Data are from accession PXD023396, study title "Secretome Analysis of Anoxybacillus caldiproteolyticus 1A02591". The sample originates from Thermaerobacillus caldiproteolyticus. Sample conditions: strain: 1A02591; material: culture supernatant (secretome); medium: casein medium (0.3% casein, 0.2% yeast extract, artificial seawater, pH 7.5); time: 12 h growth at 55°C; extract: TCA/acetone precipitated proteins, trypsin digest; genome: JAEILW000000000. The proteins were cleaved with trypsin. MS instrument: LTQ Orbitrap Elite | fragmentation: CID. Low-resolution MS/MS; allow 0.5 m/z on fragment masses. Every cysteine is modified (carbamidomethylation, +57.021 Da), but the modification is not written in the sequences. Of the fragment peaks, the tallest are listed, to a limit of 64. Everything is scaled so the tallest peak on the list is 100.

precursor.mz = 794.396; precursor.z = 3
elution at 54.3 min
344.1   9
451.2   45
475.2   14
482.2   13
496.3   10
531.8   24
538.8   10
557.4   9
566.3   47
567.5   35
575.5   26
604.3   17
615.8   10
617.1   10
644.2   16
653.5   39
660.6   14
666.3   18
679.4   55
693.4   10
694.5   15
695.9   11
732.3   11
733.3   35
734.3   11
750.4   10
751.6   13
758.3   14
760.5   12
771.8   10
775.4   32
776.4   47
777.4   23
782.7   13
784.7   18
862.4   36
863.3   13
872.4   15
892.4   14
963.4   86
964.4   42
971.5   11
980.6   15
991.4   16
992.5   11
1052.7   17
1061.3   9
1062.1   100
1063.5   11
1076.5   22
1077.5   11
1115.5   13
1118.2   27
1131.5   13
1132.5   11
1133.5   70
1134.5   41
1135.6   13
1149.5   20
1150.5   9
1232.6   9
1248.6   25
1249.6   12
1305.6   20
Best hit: CVYSRPEVASVGLTEEEAKEK
Confidence in the match: 99%
Next best: nothing close
Calculated monoisotopic mass: 2380.1580 Da
Intensity explained: 59%
Backbone bonds with an ion: 13 of 20
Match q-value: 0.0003
Protein: Dihydrolipoyl dehydrogenase (HNR31_000138, A0A7W0BYF8)
Location: 357-377
Protein's organism: Thermaerobacillus caldiproteolyticus
Precursor neutral mass: 2380.166 Da
Order not fixed by the main ion series: C1-R5, P6-E7, A18-E20
Ions assigned: y4+ at 475.2, y5+ at 604.3, y6+ at 733.3, y7+ at 862.4, y8+ at 963.4, y9+ at 1076.5, y9++ at 538.8, y10+ at 1133.5, y11+ at 1232.6, y11++ at 617.1, y12++ at 660.6, y13++ at 695.9, b5+ at 666.3, b7+ at 892.4, b8+ at 991.4, b8++ at 496.3, b9++ at 531.8, b10+ at 1149.5, b10++ at 575.5, b11+ at 1248.6, b12+ at 1305.6, b12++ at 653.5, b14++ at 760.5, b20++ at 1118.2, y10-H2O+ at 1115.5, b10-H2O+ at 1131.5, b10-H2O++ at 566.3, b11-H2O++ at 615.8, a4+ or y8++ at 482.2, y6+ iso1 at 734.3, y7+ iso1 at 863.3, y8+ iso1 at 964.4, b8+ iso1 at 992.5, y9+ iso1 at 1077.5, b10-H2O+ iso1 at 1132.5, y10+ iso1 at 1134.5, b10+ iso1 at 1150.5, b11+ iso1 at 1249.6